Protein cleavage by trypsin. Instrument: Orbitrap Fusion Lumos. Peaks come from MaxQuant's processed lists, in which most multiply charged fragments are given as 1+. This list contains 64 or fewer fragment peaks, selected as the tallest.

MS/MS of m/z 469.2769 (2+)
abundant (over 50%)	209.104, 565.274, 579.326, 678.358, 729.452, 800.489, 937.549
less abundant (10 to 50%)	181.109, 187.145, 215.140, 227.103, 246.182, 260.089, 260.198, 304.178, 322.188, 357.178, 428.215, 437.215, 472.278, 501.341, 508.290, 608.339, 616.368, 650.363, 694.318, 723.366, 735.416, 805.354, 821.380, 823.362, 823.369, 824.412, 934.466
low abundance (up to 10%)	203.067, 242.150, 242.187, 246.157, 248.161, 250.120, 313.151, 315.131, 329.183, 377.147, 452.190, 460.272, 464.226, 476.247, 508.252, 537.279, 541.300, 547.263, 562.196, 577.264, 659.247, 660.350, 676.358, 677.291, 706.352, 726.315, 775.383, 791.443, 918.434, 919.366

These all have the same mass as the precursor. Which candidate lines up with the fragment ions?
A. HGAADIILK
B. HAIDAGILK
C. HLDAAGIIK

Chosen: B (HAIDAGILK).

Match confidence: high, 99%
Labelled peaks: b6 565.27; b7 678.36; prec 937.55; b2 209.10; y8 800.49; y7 729.45; y2 260.20; a7 650.36; a2 181.11; y5 501.34; internal IDAG 357.18; b4 437.22; b3 322.19; y6 616.37; b3-H2O 304.18; b8 791.44; b7-H2O 660.35; b5 508.25; y2-H2O 242.19; internal AGI 242.15; a6 537.28; prec-H2O^2 460.27; b6-H2O 547.26